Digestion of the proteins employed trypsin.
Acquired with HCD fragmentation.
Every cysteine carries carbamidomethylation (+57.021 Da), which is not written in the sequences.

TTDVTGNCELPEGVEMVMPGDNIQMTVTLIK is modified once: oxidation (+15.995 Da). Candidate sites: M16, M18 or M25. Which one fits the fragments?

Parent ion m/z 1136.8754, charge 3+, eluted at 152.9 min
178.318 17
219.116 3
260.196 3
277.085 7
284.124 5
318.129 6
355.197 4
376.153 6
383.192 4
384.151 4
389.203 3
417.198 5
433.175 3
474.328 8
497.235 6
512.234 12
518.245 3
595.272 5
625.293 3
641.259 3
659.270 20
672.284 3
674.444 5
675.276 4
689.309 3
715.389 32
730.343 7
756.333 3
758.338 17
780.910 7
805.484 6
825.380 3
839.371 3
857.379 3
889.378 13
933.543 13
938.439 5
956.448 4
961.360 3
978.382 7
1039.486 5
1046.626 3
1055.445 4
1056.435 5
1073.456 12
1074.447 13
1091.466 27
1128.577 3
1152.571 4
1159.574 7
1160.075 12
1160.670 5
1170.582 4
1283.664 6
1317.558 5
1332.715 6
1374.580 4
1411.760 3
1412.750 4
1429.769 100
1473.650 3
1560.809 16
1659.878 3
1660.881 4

The location is M16: TTDVTGNCELPEGVEM[Oxidation]VMPGDNIQMTVTLIK. The ion evidence from y14(2+) at 780.910, y14 at 1560.809 and y15 at 1659.878 matches a modified M16 and not a modification on M18. The fragment evidence, y13(2+) at 715.389, y13 at 1429.769 and y14 at 1560.809, agrees with M16 but not with M25.

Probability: 99%
Ions assigned:
| m/z | ion |
|---|---|
| 1429.769 | y13 |
| 715.389 | y13(2+) |
| 1091.466 | b10 |
| 659.270 | internal PEGVEM[Oxidation] |
| 1560.809 | y14 |
| 933.543 | y8 |
| 1074.447 | b10-17 |
| 512.234 | internal PEGVE |
| 1073.456 | b10-18 |
| 1160.075 | y21(2+) M+1 |
| 474.328 | y4 |
| 978.382 | b9 |
| 277.085 | internal EM[Oxidation] |
| 780.910 | y14(2+) |
| 1159.574 | y21(2+) |
| 805.484 | y7 |
| 1332.715 | y12 |
| 376.153 | internal VEM[Oxidation] |
| 318.129 | b3 |
| 497.235 | internal PGDNI |
| 284.124 | internal PEG |
| 417.198 | b4 |
| 674.444 | y6 |
| 1160.670 | y10 |
| 1317.558 | b12 |
| 384.151 | internal PGDN |
| 383.192 | internal PEGV |
| 1374.580 | b13 |
| 1412.750 | y13-17 |
| 1660.881 | y15 M+1 |
| 260.196 | y2 |
| 689.309 | b7 |
| 625.293 | internal PGDNIQ |
| 1411.760 | y13-18 |
| 389.203 | a4 |
| 1046.626 | y9 |
| 1473.650 | b14 |
| 518.245 | b5 |
| 433.175 | internal GVEM[Oxidation] |
| 1659.878 | y15 |
| 672.284 | b7-17 |
| 961.360 | b9-17 |